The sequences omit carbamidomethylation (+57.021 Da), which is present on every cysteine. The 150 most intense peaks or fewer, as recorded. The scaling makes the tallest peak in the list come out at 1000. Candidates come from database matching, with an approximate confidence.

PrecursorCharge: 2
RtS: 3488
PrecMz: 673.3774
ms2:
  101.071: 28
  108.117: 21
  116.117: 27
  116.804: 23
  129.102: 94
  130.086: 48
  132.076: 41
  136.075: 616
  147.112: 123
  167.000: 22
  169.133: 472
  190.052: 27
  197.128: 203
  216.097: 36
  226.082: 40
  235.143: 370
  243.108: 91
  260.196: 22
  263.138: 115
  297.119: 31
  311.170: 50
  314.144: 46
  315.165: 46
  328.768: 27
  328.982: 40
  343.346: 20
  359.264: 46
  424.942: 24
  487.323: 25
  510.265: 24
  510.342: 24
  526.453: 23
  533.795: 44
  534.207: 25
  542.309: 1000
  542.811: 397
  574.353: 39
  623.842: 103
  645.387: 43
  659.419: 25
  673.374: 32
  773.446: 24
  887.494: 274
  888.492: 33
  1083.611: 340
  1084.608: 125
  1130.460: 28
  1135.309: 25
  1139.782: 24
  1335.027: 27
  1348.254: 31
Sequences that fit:
1. VYPVNQASQVLK [0.99]
Formula: C61H100N16O18
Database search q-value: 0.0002
Taxon: Brugia malayi
Peak assignments:
147.112 y1
260.196 y2
359.264 y3
487.323 y4
574.353 y5
645.387 y6
773.446 y7
887.494 y8
1083.611 y10
542.309 y10 2+
623.842 y11 2+
263.138 b2
129.102 y1-H2O
130.086 y1-NH3
533.795 y10-NH3 2+
235.143 a2
673.374 precursor 2+
169.133 int. PV-CO
197.128 int. PV
216.097 int. SQ
243.108 int. NQ
311.170 int. PVN
314.144 int. NQA
315.165 int. SQV
510.265 int. PVNQA
101.071 imm(Q)
136.075 imm(Y)
542.811 y10 2+ M+1
888.492 y8 M+1
1084.608 y10 M+1

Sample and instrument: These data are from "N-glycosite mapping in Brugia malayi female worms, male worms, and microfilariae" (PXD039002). Sample organism: Brugia malayi. Sample details: material: whole worms; time: adult female; treatment: PNGase F deglycosylation in 18O water; extract: total tryptic peptides (no enrichment). The enzyme used for digestion was trypsin. The mass spectrometer used was Q Exactive, with HCD as the fragmentation method.